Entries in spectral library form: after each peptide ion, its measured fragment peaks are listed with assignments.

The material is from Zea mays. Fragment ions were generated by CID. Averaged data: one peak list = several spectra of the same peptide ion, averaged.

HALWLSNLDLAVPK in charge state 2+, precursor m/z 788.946
```text
244.16 ... 67 (y2)
343.23 ... 26 (y3)
414.26 ... 18 (y4)
481.27 ... 16
508.26 ... 54 (b4)
525.76 ... 33 (b9(2+))
614.30 ... 15
617.83 ... 38 (b11(2+))
621.34 ... 100 (b5)
622.35 ... 33 (b5+i)
642.31 ... 30
690.35 ... 23
708.38 ... 61 (b6)
779.93 ... 48 (p-H2O(2+))
822.40 ... 22 (b7)
869.50 ... 31 (y8)
935.50 ... 16 (b8)
936.49 ... 15 (b8+i)
956.53 ... 82 (y9)
1050.52 ... 67 (b9)
1069.61 ... 51 (y10)
1163.61 ... 16 (b10)
1234.64 ... 72 (b11)
1236.64 ... 12
1255.70 ... 27 (y11)
1256.70 ... 31 (y11+i)
1333.71 ... 34 (b12)
1334.71 ... 40 (b12+i)
1439.80 ... 9 (y13)
```
Confidence: almost certain, 99%

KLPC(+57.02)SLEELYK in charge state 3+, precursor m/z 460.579
```text
207.13 ... 8
214.19 ... 9 (a2)
232.14 ... 17
247.14 ... 8
293.61 ... 12
297.14 ... 11
310.17 ... 29 (y2)
310.24 ... 7
326.24 ... 8
327.11 ... 11
356.26 ... 7
373.17 ... 10
410.15 ... 10
423.26 ... 16 (y3)
428.20 ... 14
499.26 ... 20 (b4)
514.23 ... 10
522.30 ... 8
526.26 ... 8
527.26 ... 9 (b9-NH3(2+))
535.23 ... 13 (internal EELY)
541.27 ... 15
552.29 ... 10 (y4)
559.31 ... 9
560.76 ... 12 (y9-H2O(2+))
561.31 ... 7
568.28 ... 10 (b5-H2O)
569.27 ... 27 (b5-NH3)
570.36 ... 8
586.30 ... 33 (b5)
601.22 ... 11
629.38 ... 8
646.19 ... 9
663.33 ... 26 (y5-H2O)
664.36 ... 14
681.33 ... 100 (y5)
752.40 ... 7
881.46 ... 10 (y7)
918.44 ... 10
939.47 ... 7 (b8-H2O)
```
Confidence: almost certain, 99%

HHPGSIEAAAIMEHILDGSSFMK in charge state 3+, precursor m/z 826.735
```text
247.13 ... 11 (a2)
258.09 ... 29
275.12 ... 64 (b2)
450.71 ... 7 (b9(2+))
484.23 ... 6 (internal PGSIE)
486.23 ... 10 (b10(2+))
512.25 ... 5 (y4)
542.77 ... 7 (b11(2+))
555.27 ... 7 (internal PGSIEA)
567.78 ... 9 (y10(2+))
608.29 ... 5 (b12(2+))
626.30 ... 9
656.30 ... 22 (y6)
672.81 ... 8 (b13(2+))
697.34 ... 13
697.82 ... 6 (y12(2+))
698.33 ... 9
741.34 ... 14 (b14(2+))
758.35 ... 5 (b7)
771.32 ... 16 (y7)
775.04 ... 7
781.04 ... 28 (y22(3+))
797.88 ... 11 (b15(2+))
810.42 ... 10
820.72 ... 6 (p-H2O(3+))
829.38 ... 5 (b8)
854.42 ... 6 (b16(2+))
884.41 ... 29 (y8)
900.42 ... 5 (b9)
911.94 ... 7 (b17(2+))
971.46 ... 11 (b10)
997.49 ... 15 (y9)
1054.00 ... 5 (y20(2+))
1084.54 ... 6 (b11)
1093.52 ... 6 (y21-H2O(2+))
1101.51 ... 5
1102.53 ... 100 (y21(2+))
1134.55 ... 10 (y10)
1263.59 ... 5 (y11)
1394.63 ... 5 (y12)
```
Confidence: almost certain, 99%

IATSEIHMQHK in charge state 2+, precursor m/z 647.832
```text
284.17 ... 11 (y2)
394.21 ... 15 (y3-H2O)
395.20 ... 14 (y3-NH3)
413.23 ... 12
474.25 ... 12 (a5)
484.24 ... 10 (b5-H2O)
502.24 ... 13 (b5)
503.24 ... 14
504.24 ... 10
505.24 ... 15 (y8(2+))
505.74 ... 21
538.24 ... 14
543.26 ... 49 (y4)
546.76 ... 25 (y9-H2O(2+))
553.23 ... 11
555.76 ... 85 (y9(2+))
568.26 ... 14
575.27 ... 11
582.28 ... 19 (y10-H2O(2+))
591.28 ... 100 (y10(2+))
615.32 ... 14 (b6)
629.82 ... 11
638.82 ... 41 (p-H2O(2+))
662.32 ... 11
680.32 ... 75 (y5)
724.40 ... 10 (a7)
752.38 ... 29 (b7)
793.40 ... 48 (y6)
795.40 ... 13
863.37 ... 10
883.42 ... 21 (b8)
900.43 ... 10
904.44 ... 15 (y7-H2O)
922.45 ... 38 (y7)
1009.48 ... 56 (y8)
1011.47 ... 37 (b9)
1012.49 ... 16 (b9+i)
1110.53 ... 50 (y9)
1111.51 ... 24 (y9+i)
1181.56 ... 23 (y10)
```
Confidence: almost certain, 99%

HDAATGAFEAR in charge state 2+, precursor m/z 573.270
```text
246.15 ... 9 (y2)
253.09 ... 30 (b2)
306.11 ... 10 (b3-H2O)
324.12 ... 12 (b3)
367.16 ... 4 (a4)
395.16 ... 16 (b4)
468.21 ... 3 (a5)
472.76 ... 4
473.22 ... 16
478.20 ... 7 (b5-H2O)
496.21 ... 8 (b5)
522.26 ... 8 (y4)
552.25 ... 3
553.23 ... 5 (b6)
555.75 ... 2
564.26 ... 32 (p-H2O(2+))
564.31 ... 2
593.30 ... 6 (y5)
596.38 ... 3
620.28 ... 4
624.26 ... 10 (b7)
650.32 ... 29 (y6)
661.36 ... 4
734.35 ... 3
735.30 ... 16
751.36 ... 50 (y7)
758.38 ... 2
771.33 ... 6 (b8)
807.46 ... 15
822.40 ... 52 (y8)
848.39 ... 6
875.42 ... 5 (y9-H2O)
882.36 ... 4 (b9-H2O)
893.43 ... 100 (y9)
899.46 ... 6
900.37 ... 18 (b9)
945.44 ... 11
990.45 ... 7 (y10-H2O)
1008.46 ... 91 (y10)
1018.44 ... 8
```
Confidence: almost certain, 99%